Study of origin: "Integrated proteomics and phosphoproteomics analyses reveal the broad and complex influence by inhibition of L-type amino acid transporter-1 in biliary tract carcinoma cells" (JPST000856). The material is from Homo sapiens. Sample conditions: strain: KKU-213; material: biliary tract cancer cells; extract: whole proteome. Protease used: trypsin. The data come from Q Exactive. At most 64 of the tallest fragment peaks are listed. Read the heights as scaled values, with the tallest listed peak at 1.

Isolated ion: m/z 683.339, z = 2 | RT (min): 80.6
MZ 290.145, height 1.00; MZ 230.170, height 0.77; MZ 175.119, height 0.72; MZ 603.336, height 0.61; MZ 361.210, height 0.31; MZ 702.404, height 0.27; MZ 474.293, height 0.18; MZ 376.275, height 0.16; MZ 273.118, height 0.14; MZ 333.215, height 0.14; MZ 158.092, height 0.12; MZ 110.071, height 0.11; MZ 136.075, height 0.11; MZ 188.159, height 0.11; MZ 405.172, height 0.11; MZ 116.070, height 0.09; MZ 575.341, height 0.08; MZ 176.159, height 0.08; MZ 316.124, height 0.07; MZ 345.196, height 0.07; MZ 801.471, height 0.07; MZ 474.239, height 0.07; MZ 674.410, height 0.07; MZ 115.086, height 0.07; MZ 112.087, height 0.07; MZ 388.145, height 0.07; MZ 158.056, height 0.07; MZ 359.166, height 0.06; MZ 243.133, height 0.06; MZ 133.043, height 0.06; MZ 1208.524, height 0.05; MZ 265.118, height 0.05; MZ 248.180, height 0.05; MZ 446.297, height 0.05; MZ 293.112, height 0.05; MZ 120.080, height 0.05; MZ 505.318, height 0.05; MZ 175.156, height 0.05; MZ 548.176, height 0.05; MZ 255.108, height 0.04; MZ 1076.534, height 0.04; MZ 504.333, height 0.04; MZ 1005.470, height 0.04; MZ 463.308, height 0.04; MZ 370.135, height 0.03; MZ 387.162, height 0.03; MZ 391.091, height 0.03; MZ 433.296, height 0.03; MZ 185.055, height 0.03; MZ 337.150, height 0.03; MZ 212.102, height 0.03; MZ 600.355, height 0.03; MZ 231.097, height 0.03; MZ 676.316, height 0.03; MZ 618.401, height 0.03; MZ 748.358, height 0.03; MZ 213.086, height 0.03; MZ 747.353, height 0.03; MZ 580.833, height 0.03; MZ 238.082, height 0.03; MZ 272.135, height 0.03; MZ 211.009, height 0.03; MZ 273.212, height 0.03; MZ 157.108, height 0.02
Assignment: [TMT6plex]-MIEVVC[Carbamidomethyl]N[Deamidated]DR [firm, 99%]
Calculated monoisotopic mass: 1364.6631 Da | Share of listed intensity explained: 72% | Backbone bonds with an ion: 8 of 8 | Protein match: Ubiquitin-like protein 5 (UBL5, Q9BZL1) | Protein positions: 1-9 | Organism: Homo sapiens | Neutral mass: 1364.663 Da | Residues the ladder does not order: none
Annotation: 112.09: imm. R-NH3, 133.04: imm. C(cam), 157.11: y1-H2O, 158.09: y1-NH3, 175.12: y1, 230.17: tag ion, 243.13: int. IE, 272.14: y2-H2O, 273.12: y2-NH3, 290.15: y2, 333.22: a1, 361.21: b1, 387.16: y3-H2O, 388.15: y3-NH3, 391.09: int. C[Carbamidomethyl]N[Deamidated]D, 405.17: y3, 446.30: a2, 474.29: b2, 548.18: y4-NH3, 575.34: a3, 603.34: b3, 674.41: a4, 702.40: b4, 801.47: b5, 1005.47: y8, 1076.53: b7